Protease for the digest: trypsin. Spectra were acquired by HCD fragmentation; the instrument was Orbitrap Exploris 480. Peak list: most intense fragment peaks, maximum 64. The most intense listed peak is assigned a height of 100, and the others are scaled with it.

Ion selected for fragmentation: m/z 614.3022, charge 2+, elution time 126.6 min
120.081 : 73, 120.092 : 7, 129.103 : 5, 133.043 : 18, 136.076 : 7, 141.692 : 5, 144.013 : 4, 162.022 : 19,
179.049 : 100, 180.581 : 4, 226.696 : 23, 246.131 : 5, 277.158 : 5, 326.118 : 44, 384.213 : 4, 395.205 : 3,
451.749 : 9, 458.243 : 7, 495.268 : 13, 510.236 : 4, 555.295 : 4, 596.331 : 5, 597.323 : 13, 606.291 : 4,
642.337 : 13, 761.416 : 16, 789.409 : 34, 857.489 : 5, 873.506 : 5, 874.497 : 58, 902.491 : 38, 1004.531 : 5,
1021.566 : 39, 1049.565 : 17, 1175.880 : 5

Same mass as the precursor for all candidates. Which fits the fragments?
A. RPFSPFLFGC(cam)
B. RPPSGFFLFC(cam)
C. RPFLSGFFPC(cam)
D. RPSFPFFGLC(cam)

B, i.e. RPPSGFFLFC(cam).

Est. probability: 99%
Fragment assignments:
imm(F): 120.081
imm(C(cam)): 133.043
y1: 179.049
y2: 326.118
b7^2: 395.205
b8^2: 451.749
b5: 495.268
int(FFLF): 555.295
b6: 642.337
a7: 761.416
b7: 789.409
a8: 874.497
b8: 902.491
a9: 1021.566
b9: 1049.565